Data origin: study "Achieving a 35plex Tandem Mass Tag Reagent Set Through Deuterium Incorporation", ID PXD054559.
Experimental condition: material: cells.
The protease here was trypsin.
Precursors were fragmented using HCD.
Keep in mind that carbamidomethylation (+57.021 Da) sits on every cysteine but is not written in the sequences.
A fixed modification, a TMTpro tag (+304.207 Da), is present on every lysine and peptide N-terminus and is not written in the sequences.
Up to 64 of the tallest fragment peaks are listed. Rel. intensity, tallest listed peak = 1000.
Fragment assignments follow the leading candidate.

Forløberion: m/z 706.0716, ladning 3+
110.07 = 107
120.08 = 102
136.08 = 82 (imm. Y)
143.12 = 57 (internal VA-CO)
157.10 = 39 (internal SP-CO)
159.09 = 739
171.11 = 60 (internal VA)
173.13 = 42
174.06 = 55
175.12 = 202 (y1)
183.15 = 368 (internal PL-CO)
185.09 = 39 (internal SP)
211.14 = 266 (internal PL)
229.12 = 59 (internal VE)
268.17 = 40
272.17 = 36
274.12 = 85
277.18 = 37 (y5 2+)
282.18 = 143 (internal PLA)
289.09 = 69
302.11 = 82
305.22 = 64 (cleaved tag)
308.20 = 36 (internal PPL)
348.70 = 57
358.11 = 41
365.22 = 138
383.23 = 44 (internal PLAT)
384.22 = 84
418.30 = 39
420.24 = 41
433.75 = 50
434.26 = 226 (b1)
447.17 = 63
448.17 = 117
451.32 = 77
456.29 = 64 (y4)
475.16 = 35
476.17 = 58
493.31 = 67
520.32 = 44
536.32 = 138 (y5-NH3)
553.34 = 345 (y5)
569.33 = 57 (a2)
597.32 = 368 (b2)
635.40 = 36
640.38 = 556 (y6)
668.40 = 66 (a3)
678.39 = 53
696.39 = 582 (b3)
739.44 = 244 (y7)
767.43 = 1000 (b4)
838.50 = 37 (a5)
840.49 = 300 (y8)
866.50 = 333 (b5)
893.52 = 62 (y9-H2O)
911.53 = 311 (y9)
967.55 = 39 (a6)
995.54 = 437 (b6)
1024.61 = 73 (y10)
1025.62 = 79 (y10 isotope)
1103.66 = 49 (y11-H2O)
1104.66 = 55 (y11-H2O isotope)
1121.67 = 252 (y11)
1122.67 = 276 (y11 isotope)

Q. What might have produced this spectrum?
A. EYVAVEPLATVSPPLAR, confident

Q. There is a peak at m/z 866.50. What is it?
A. Peak at m/z 866.50, assigned b5: the first 5 residues (EYVAV), charge 1+.

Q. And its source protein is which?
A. Phospholipase D2 (PLD2, O14939), residues 877 to 893.